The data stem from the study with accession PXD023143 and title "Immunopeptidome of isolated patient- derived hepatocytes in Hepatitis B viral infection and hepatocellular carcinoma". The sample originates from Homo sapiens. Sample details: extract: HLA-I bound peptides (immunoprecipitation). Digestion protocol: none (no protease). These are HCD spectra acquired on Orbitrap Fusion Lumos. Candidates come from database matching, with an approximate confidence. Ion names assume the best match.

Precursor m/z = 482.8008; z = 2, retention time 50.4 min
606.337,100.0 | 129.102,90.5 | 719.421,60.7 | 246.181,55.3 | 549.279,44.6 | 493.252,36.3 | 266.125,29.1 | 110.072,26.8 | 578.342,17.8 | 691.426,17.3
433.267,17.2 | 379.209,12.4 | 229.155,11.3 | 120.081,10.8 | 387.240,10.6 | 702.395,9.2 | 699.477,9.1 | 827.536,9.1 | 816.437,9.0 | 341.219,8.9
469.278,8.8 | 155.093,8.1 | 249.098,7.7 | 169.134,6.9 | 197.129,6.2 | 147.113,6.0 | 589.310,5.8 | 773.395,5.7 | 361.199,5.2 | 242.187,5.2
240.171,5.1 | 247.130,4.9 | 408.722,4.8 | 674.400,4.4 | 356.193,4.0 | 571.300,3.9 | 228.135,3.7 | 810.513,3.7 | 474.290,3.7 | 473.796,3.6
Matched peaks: 110.072 -> imm(H), 228.135 -> int IN, 229.155 -> y2-NH3, 242.187 -> int IK, 246.181 -> y2, 247.130 -> b4 2+, 249.098 -> b2-NH3, 266.125 -> b2, 341.219 -> int INL, 356.193 -> int QIN, 361.199 -> b3-H2O, 379.209 -> b3, 469.278 -> int QINL, 473.796 -> precursor-H2O 2+, 474.290 -> precursor-NH3 2+, 493.252 -> b4, 578.342 -> a5, 589.310 -> b5-NH3, 606.337 -> b5, 691.426 -> a6, 699.477 -> y6, 702.395 -> b6-NH3, 719.421 -> b6, 810.513 -> y7-NH3, 827.536 -> y7
Assignment: HQINLIKV
Certainty: confident, 99%
Molecular formula: C44H77N13O11 | Bonds covered: 6 of 7 | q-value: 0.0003 | From protein: Small ribosomal subunit protein eS12 (RPS12, P25398) | Taxon: Homo sapiens | Measured neutral mass: 963.587 Da | Order not fixed by the main ion series: K7-V8